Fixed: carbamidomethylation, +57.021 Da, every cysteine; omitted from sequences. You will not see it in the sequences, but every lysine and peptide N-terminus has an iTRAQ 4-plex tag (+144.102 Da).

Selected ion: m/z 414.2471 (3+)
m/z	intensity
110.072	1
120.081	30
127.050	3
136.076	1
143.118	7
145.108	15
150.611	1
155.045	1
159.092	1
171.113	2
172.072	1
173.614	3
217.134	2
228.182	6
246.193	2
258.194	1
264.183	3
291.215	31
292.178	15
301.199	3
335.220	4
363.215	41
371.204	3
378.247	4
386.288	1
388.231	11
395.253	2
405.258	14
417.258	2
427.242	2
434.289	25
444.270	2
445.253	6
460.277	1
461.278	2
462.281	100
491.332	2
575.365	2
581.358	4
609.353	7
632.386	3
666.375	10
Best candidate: FAVFGLGNK (0.99)
Formula: C54[13C]6H93N13[15N]2O13
Monoisotopic mass: 1239.7219 Da
Matched intensity: 88%
Cleavages seen: 7 of 8
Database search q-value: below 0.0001
From protein: NADPH--cytochrome P450 reductase (Por, P37040)
Species: Mus musculus
Residues the ladder does not order: L6-G7
Peak labels: 120.081 (Imm-F), 143.118 (internal-AV-CO), 145.108 (whole tag), 171.113 (internal-AV), 172.072 (internal-GN), 264.183 (a1+), 291.215 (y1+), 292.178 (b1+), 335.220 (a2+), 363.215 (b2+), 388.231 (y2-NH3+), 405.258 (y2+), 434.289 (a3+), 444.270 (b3-H2O+), 445.253 (y3-NH3+), 462.281 (b3+), 575.365 (y4+), 581.358 (a4+), 609.353 (b4+), 632.386 (y5+), 666.375 (b5+)

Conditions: Species sampled: Mus musculus. Sample details: material: sperm; itraq mix: Cmtm4 knockout and wild type. For digestion, trypsin was used. Acquisition was done on Q Exactive.